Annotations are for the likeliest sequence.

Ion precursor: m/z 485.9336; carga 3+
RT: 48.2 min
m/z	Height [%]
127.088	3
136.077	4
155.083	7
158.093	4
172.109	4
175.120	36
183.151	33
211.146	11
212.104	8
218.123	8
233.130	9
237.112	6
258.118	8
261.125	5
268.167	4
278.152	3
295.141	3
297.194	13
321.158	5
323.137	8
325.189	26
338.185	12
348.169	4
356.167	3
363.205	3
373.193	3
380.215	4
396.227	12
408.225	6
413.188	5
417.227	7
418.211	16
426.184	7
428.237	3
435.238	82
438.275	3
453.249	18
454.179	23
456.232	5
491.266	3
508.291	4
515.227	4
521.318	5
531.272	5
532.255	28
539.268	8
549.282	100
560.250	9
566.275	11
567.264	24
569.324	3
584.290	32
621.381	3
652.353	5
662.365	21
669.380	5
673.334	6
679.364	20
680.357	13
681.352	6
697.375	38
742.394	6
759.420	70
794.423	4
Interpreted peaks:
| m/z | ion |
|---|---|
| 127.09 | a(2) |
| 136.08 | Y immonium |
| 155.08 | b(2) |
| 158.09 | y(1)-NH3 |
| 175.12 | y(1) |
| 183.15 | LP-CO internal |
| 211.15 | LP internal |
| 212.10 | b(3) |
| 218.12 | y(3)^2 |
| 233.13 | PY-CO internal |
| 261.13 | PY internal |
| 268.17 | PGL internal |
| 297.19 | a(4) |
| 321.16 | y(2)-NH3 |
| 325.19 | b(4) |
| 338.19 | y(2) |
| 373.19 | LQM internal |
| 380.22 | y(6)^2 |
| 396.23 | PGLQ internal |
| 417.23 | y(3)-H2O |
| 418.21 | y(3)-NH3 |
| 435.24 | y(3) |
| 438.28 | LPIN internal |
| 453.25 | b(5) |
| 531.27 | y(4)-H2O |
| 532.26 | y(4)-NH3 |
| 549.28 | y(4) |
| 566.28 | b(6)-H2O |
| 567.26 | b(6)-NH3 |
| 584.29 | b(6) |
| 662.37 | y(5) |
| 669.38 | a(7) |
| 679.36 | b(7)-H2O |
| 697.38 | b(7) |
| 742.39 | y(6)-NH3 |
| 759.42 | y(6) |
| 794.42 | b(8) |
Call: GPGLQMLPINPYR
Estimated confidence: 99%
PTMs: none | Elemental formula: C66H106N18O17S | Monoisotopic mass: 1454.7704 Da | Matched intensity: 81% | Protein match: Leucine-rich repeat transmembrane protein FLRT1 (FLRT1, Q9NZU1) | Taxon: Homo sapiens | Precursor neutral mass: 1454.779 Da | Residues the ladder does not order: G1-P2

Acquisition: The sample was taken from Homo sapiens. Digestion: trypsin. These are HCD spectra.